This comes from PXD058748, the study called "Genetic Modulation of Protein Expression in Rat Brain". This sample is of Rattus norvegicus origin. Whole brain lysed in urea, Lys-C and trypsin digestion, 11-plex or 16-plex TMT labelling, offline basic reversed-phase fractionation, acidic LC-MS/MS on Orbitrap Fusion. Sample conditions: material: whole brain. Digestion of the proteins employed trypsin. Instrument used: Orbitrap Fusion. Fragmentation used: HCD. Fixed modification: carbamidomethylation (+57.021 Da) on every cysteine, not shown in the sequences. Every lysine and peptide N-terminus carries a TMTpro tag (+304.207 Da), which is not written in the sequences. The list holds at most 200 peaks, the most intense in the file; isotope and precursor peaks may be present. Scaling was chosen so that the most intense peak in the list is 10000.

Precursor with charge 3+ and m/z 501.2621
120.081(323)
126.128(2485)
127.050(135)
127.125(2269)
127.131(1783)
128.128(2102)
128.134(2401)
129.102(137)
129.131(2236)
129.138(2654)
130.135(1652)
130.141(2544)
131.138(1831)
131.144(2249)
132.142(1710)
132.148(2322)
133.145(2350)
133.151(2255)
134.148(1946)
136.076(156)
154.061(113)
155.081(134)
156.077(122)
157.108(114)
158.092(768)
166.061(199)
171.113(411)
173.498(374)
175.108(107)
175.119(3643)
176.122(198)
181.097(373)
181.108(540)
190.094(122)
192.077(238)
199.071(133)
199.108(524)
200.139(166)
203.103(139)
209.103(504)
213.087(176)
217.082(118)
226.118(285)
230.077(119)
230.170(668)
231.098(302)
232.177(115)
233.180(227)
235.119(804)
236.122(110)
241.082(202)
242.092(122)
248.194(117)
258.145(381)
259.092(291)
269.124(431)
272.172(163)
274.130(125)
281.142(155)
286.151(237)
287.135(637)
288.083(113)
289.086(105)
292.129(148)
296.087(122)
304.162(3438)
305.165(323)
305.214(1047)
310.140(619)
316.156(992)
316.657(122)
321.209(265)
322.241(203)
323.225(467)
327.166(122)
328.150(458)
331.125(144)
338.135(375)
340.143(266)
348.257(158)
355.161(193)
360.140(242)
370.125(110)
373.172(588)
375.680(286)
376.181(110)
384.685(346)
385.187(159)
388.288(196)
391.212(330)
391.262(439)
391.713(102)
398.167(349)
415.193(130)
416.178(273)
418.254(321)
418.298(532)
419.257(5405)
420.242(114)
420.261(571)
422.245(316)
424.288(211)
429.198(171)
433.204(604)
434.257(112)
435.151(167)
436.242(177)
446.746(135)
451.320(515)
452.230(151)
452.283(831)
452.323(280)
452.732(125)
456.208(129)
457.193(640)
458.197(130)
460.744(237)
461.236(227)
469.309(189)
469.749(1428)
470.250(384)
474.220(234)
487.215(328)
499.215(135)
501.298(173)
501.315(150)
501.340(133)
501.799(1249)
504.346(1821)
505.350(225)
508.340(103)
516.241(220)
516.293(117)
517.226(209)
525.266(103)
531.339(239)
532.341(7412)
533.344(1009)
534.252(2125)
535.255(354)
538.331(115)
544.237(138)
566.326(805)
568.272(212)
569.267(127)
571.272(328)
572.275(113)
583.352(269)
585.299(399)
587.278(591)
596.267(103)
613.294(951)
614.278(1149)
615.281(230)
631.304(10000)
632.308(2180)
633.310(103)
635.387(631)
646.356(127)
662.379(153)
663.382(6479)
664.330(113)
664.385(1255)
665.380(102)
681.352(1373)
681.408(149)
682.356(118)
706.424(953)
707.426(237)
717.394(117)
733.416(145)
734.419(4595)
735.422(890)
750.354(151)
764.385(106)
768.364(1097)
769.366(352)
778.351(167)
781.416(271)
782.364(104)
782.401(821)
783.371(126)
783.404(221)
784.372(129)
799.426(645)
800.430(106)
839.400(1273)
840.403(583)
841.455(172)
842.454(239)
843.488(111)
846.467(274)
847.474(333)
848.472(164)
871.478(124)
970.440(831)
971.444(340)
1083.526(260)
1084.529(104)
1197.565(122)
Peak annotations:
| m/z | ion |
|---|---|
| 175.12 | y1 |
| 304.16 | y2 |
| 433.20 | y3 |
| 534.25 | y4 |
| 631.30 | y5 |
| 316.16 | y5^2+ |
| 768.36 | y6 |
| 384.69 | y6^2+ |
| 839.40 | y7 |
| 970.44 | y8 |
| 1083.53 | y9 |
| 419.26 | b1 |
| 532.34 | b2 |
| 663.38 | b3 |
| 734.42 | b4 |
| 871.48 | b5 |
| 436.24 | b5^2+ |
| 664.33 | b9^2+ |
| 157.11 | y1-18 |
| 158.09 | y1-17 |
| 286.15 | y2-18 |
| 287.14 | y2-17 |
| 415.19 | y3-18 |
| 416.18 | y3-17 |
| 516.24 | y4-18 |
| 517.23 | y4-17 |
| 613.29 | y5-18 |
| 614.28 | y5-17 |
| 750.35 | y6-18 |
| 375.68 | y6-18^2+ |
| 646.36 | b3-17 |
| 717.39 | b4-17 |
| 391.26 | a1 |
| 504.35 | a2 |
| 635.39 | a3 |
| 706.42 | a4 |
| 843.49 | a5 |
| 171.11 | int. PT-28 |
| 181.10 | int. PT-18 |
| 181.11 | int. AH-28 |
| 199.11 | int. PT |
| 203.10 | int. TE-28 |
| 209.10 | int. AH |
| 213.09 | int. TE-18 |
| 231.10 | int. TE |
| 235.12 | int. HP |
| 241.08 | int. EE-18 |
| 259.09 | int. EE |
| 310.14 | int. PTE-18 |
| 328.15 | int. PTE |
| 340.14 | int. MAH |
| 360.14 | int. TEE |
| 457.19 | int. PTEE |
| 305.21 | cleaved tag |
| 126.13 | reporter |
| 127.13 | reporter |
| 127.13 | reporter |
| 128.13 | reporter |
| 128.13 | reporter |
| 129.13 | reporter |
| 129.14 | reporter |
| 130.14 | reporter |
| 130.14 | reporter |
| 131.14 | reporter |
| 131.14 | reporter |
| 132.14 | reporter |
| 132.15 | reporter |
| 133.15 | reporter |
| 133.15 | reporter |
| 134.15 | reporter |
| 176.12 | y1 isotope |
| 236.12 | int. HP isotope |
| 305.17 | y2 isotope |
| 316.66 | y5^2+ isotope |
| 376.18 | y6-18^2+ isotope |
| 385.19 | y6^2+ isotope |
| 420.26 | b1 isotope |
| 458.20 | int. PTEE isotope |
| 505.35 | a2 isotope |
| 533.34 | b2 isotope |
| 535.26 | y4 isotope |
| 615.28 | y5-17 isotope |
| 632.31 | y5 isotope |
| 633.31 | y5 2nd isotope |
| 664.39 | b3 isotope |
| 707.43 | a4 isotope |
| 735.42 | b4 isotope |
| 769.37 | y6 isotope |
| 840.40 | y7 isotope |
| 971.44 | y8 isotope |
| 1084.53 | y9 isotope |
Possible peptides:
1. NIMAHPTEER | 99%
Calculated monoisotopic mass: 1500.7680 Da
Intensity explained: 80%
Bond coverage: 9 of 9
Organism: Rattus norvegicus
Precursor neutral mass: 1500.764 Da
Order not shown by the fragments: none